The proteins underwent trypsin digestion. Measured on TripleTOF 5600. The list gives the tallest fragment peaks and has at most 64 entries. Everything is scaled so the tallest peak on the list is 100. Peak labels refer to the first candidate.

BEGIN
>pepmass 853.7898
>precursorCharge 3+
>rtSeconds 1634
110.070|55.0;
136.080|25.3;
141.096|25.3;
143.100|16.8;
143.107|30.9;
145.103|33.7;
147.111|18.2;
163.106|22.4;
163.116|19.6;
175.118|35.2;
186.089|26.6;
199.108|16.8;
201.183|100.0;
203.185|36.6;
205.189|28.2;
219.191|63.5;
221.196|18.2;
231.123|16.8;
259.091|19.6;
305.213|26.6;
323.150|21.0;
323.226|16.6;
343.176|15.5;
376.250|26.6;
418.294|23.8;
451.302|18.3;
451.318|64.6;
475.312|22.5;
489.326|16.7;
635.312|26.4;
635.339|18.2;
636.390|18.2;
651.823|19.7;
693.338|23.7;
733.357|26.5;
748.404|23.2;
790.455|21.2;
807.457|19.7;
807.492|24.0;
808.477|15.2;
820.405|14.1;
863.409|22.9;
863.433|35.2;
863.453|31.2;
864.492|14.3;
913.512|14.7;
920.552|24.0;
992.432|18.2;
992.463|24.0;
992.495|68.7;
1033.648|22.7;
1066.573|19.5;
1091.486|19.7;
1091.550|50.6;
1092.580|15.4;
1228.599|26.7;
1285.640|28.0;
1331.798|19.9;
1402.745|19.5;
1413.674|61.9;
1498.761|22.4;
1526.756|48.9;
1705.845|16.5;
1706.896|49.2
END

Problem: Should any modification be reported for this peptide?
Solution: Yes (an iTRAQ 8-plex tag on the N-terminus and an iTRAQ 8-plex tag on K17).

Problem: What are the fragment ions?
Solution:
m/z 992.495: b6
m/z 451.318: y1
m/z 1413.674: b10
m/z 110.070: immonium H
m/z 1091.550: b7
m/z 1526.756: b11
m/z 863.433: b5
m/z 1285.640: b9
m/z 1228.599: b8
m/z 305.213: whole tag
m/z 920.552: y5
m/z 807.492: y4
m/z 748.404: b4
m/z 1033.648: y6
m/z 1498.761: a11
m/z 790.455: y4-NH3
m/z 1331.798: y9
m/z 635.339: b3
m/z 820.405: b12^2

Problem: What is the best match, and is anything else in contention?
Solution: {"(+304.21)-SENLDEVHGQLLINIEK(+304.21)": "99%"}

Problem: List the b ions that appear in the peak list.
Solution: b3, b4, b5, b6, b7, b8, b9, b10, b11 and b12.

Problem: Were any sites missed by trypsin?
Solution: Count: 0.